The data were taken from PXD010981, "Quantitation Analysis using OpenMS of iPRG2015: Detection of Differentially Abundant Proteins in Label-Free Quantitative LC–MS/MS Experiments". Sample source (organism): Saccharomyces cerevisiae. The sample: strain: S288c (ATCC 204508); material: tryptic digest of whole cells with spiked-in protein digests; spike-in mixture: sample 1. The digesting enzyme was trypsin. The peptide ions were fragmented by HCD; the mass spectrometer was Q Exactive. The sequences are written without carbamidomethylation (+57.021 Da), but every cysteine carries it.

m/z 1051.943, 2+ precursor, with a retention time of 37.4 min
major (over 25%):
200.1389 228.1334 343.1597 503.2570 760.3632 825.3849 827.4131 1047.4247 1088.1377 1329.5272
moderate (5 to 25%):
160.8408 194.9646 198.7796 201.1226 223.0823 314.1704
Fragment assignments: {"y4": 503.2570, "y6": 760.3632, "y9": 1047.4247, "b2": 228.1334, "b3": 343.1597, "y12-H2O": 1329.5272, "a2": 200.1389}
Putative IDs: {"NIDIEGNGNEDGDQENNQK": 0.90}
Modified residues: none; Elemental formula: C81H127N27O39; From protein: Protein CASP (COY1, P34237)